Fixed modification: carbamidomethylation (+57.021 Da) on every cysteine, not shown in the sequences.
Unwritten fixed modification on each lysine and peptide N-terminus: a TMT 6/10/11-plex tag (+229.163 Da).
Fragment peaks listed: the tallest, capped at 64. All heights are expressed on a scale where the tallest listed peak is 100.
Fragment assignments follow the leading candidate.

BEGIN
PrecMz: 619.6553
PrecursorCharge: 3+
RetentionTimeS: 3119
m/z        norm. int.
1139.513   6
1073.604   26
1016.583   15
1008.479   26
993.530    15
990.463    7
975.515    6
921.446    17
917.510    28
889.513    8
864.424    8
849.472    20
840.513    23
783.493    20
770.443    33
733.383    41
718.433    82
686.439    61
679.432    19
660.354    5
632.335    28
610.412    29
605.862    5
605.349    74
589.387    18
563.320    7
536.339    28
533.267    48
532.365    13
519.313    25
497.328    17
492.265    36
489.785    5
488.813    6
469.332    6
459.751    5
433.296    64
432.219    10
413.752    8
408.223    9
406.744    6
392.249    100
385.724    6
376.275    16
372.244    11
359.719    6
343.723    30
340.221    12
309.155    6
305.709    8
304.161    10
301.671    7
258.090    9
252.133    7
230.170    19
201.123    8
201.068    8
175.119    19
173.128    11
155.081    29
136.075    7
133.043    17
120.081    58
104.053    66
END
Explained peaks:
mz,ion
175.119,y1 +R
304.161,y2 +E
432.219,y3 +Q
533.267,y4 +T
632.335,y5 +V
733.383,y6 +T
864.424,y7 +M
921.446,y8 +G
1008.479,y9 +S
1139.513,y10 +M
492.265,b2 +FD
605.349,b3 +I
718.433,b4 +I
849.472,b5 +M
993.530,b7 +SG
990.463,y9-18
975.515,b7-18
173.128,internal-TV-28
201.123,internal-TV
104.053,immonium M
120.081,immonium F
230.170,cleaved tag
What it could be:
#1 FDIIMSGMTVTQER	0.99
PTMs: only the fixed ones
Apparently also in the isolation window: GPILCFVGPPGVGK (3+, m/z 619.37): y1 376.275, y2 433.296, b3 497.328, y3 532.365, y4 589.387, b4 610.412, y5 686.439, b5 770.443, y6 783.493, y7 840.513, b6 917.510, b7 1016.583, b8 1073.604

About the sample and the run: Taxonomy: Oceanidesulfovibrio marinus. Sample conditions: run type: fraction series; strain: CS1; material: cells. Cleaved with trypsin. Measured on Q Exactive Plus (HCD).